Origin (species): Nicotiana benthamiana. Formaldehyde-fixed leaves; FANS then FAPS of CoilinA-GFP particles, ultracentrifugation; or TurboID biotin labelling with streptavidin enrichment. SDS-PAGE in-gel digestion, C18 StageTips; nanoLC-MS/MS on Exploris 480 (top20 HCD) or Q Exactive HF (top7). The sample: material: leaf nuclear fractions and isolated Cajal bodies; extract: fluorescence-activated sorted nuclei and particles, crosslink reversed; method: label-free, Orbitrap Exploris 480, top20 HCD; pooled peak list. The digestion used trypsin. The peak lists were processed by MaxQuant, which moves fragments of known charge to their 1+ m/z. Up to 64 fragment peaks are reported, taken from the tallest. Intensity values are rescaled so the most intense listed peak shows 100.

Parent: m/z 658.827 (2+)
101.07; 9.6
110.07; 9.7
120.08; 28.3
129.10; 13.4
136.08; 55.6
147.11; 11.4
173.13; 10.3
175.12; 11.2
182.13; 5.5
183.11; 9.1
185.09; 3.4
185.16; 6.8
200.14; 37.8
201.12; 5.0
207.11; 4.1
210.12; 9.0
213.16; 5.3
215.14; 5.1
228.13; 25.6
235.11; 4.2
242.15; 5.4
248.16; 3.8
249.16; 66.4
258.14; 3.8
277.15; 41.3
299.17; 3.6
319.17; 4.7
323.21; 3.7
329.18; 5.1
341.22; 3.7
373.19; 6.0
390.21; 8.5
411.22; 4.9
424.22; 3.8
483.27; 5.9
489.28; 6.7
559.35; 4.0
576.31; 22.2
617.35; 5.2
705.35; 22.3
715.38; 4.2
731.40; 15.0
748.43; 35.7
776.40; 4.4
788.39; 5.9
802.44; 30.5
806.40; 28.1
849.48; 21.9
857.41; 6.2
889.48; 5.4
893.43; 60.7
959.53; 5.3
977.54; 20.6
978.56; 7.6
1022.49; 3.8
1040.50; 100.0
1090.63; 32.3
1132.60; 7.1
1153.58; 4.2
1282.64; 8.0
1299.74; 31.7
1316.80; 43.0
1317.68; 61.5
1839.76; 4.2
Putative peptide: YLFSTESVASGR
Chance of being right: 99%
Modifications: none | Molecular formula: C58H89N15O20 | Theoretical neutral mass: 1315.6408 Da
Matched peaks: 120.08 imm(F); 136.08 imm(Y); 175.12 y1; 207.11 internal-FS-28; 235.11 internal-FS; 249.16 a2; 258.14 internal-SVA; 277.15 b2; 319.17 y3; 390.21 y4; 424.22 b3; 489.28 y5; 576.31 y6; 705.35 y7; 788.39 y8-18; 806.40 y8; 893.43 y9; 1022.49 y10-18; 1040.50 y10; 1153.58 y11